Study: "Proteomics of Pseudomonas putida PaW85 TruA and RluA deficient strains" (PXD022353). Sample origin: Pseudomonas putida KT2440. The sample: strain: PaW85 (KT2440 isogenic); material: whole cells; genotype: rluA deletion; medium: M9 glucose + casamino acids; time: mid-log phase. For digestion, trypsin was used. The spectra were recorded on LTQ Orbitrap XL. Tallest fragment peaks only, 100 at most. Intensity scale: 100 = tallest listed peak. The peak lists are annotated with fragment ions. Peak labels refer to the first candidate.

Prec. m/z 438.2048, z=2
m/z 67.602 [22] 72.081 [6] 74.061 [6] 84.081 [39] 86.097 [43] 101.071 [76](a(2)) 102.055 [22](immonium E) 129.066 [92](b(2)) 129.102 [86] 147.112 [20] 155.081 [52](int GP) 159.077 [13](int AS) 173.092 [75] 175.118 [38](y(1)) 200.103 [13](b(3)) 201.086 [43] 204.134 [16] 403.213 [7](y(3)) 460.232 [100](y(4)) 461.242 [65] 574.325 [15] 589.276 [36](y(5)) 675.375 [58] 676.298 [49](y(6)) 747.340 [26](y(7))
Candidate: GAASEGPMR
Confidence: confident
Not ruled out: none close
Chemical formula: C34H58N12O13S; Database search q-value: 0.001; Protein: Phosphogluconate dehydratase (edd, Q88P43); Organism: Pseudomonas putida; Precursor neutral mass: 874.395 Da; Order not fixed by the main ion series: G1-A2, P7-M8